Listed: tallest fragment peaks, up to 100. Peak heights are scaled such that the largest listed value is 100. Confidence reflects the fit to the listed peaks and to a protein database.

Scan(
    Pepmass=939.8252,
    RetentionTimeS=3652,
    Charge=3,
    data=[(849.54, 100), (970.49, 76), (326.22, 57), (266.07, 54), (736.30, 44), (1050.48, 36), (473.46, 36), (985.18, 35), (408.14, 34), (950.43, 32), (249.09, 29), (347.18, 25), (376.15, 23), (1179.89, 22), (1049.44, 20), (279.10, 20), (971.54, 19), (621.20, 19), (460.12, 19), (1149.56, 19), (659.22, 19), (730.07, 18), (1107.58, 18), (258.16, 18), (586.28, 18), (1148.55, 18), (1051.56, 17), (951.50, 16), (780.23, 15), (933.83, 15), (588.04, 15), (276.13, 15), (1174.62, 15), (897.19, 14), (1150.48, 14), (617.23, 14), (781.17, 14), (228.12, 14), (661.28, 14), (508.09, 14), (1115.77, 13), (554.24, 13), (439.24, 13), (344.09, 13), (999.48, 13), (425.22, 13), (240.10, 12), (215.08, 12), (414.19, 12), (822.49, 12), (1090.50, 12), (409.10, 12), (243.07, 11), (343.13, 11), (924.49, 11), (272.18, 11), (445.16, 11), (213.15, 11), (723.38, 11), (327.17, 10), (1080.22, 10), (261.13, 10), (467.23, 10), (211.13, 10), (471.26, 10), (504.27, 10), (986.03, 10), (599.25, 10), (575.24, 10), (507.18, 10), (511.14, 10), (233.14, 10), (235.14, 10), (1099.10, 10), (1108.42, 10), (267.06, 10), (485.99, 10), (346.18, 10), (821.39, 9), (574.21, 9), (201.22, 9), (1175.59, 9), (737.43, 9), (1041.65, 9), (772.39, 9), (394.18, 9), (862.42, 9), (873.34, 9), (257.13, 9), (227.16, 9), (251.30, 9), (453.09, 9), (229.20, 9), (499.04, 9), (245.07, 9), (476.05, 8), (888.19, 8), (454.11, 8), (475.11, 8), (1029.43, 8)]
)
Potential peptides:
- HQQNIDIPIDFLFEHPTIAQLAEK | 0.99
Molecular formula: C129H197N33O38
Calculated mass: 2816.4497 Da
Share of listed intensity explained: 38%
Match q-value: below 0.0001
Protein: Plipastatin synthase subunit E (ppsE, O31827)
Protein positions: 1022-1045
Protein's organism: Bacillus subtilis
Observed mass: 2816.454 Da
Residues whose order the peaks leave open: H1-Q2, P8-D10, L12-E14, P16-T17, Q20-L21, E23-K24
Explained peaks: {"y2": 276.13, "y3": 347.18, "y7": 772.39, "y9": 970.49, "y10": 1107.58, "y14²⁺": 822.49, "y17²⁺": 985.18, "y18²⁺": 1041.65, "y19²⁺": 1099.10, "b2": 266.07, "b3": 394.18, "b4": 508.09, "b5": 621.20, "b6": 736.30, "b7": 849.54, "b7²⁺": 425.22, "b10": 1174.62, "b11²⁺": 661.28, "b15²⁺": 924.49, "b18²⁺": 1080.22, "b19²⁺": 1115.77, "b2-NH3": 249.09, "b3-H2O": 376.15, "a7": 821.39, "b6+i": 737.43, "y9+i": 971.54, "y10+i": 1108.42, "b10+i": 1175.59}

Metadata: Organism(s): Bacillus subtilis subsp. subtilis NCIB 3610 = ATCC 6051 = DSM 10. Sample conditions: strain: NCIB 3610; material: pellicle biofilm cells; time: 28 h. Digestion protease: trypsin. Spectra were acquired by HCD fragmentation. Fragments were measured at unit resolution, so match them within 0.5 m/z.